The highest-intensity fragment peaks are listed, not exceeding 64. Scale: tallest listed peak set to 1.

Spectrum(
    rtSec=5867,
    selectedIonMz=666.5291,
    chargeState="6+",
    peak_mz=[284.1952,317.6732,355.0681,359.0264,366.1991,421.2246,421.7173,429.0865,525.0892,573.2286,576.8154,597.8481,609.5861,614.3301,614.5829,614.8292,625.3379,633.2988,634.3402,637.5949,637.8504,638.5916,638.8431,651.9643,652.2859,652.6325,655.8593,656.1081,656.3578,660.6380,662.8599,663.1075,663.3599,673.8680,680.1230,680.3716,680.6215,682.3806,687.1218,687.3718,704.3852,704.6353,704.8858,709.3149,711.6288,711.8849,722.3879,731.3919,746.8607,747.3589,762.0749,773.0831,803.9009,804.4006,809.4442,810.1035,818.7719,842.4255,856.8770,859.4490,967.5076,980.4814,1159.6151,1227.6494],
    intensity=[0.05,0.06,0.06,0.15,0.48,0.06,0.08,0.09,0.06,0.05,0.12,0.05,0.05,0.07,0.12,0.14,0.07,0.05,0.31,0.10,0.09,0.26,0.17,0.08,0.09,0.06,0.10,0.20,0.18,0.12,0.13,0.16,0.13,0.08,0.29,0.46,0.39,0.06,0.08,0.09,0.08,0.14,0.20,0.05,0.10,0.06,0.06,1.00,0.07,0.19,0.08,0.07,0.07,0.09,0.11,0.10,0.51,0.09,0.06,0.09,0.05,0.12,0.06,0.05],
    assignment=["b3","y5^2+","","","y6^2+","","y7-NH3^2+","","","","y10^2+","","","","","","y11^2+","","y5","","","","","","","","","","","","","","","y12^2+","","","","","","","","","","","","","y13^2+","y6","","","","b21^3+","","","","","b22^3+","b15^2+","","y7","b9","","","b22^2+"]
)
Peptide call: GLLVDRPSETKTEEQGIPRPLHPPPPPPVQPPQHPR (probable)
Matched intensity: 36%
Bonds covered: 12 of 35
Source protein: Apoptotic chromatin condensation inducer in the nucleus (ACIN1, Q9UKV3)
Protein positions: 1097-1132

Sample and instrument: The study covers Homo sapiens and Mus musculus. Digestion: trypsin. For these measurements the instrument was Q Exactive.